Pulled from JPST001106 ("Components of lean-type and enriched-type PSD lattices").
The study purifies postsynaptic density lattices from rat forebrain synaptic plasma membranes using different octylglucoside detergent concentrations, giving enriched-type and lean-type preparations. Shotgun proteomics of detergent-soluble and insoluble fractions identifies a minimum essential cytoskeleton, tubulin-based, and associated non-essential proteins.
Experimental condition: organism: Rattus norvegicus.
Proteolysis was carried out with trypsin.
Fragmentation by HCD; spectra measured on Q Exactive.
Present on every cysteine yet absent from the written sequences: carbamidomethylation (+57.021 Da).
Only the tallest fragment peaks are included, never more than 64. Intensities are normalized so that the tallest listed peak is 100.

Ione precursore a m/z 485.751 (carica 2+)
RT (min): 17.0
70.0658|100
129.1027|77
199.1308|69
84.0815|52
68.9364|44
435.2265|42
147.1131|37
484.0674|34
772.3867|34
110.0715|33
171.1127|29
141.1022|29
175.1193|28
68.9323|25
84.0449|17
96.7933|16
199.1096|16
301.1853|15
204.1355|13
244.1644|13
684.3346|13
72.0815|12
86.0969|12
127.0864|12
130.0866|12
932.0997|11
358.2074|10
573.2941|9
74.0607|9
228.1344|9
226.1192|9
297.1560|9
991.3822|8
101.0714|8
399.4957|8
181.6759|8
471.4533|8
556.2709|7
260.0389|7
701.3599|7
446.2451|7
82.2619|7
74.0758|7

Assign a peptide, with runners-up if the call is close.
TPAQQSGPGK
Probability correct: 99%
Alternatives: none found

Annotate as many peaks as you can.
Imm-P (70.0658) | y1-H2O (129.1027) | Imm-K-NH3 (84.0815) | y9(2+) (435.2265) | y1 (147.1131) | y8 (772.3867) | a2 (171.1127) | Imm-Q-NH3 (84.0449) | b2 (199.1096) | y3 (301.1853) | y2 (204.1355) | y7-NH3 (684.3346) | y1-NH3 (130.0866) | y4 (358.2074) | y6 (573.2941) | a1 (74.0607) | PAQ internal (297.1560) | Imm-Q (101.0714) | y6-NH3 (556.2709) | y7 (701.3599)

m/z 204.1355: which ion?
m/z 204.1355 represents y2, namely the last 2 residues (GK), charge 1+.

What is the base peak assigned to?
The ion Imm-P gives the peak at m/z 70.0658; it corresponds to the immonium ion of proline.

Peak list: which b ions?
b2.

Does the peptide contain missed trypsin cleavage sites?
The peptide contains none.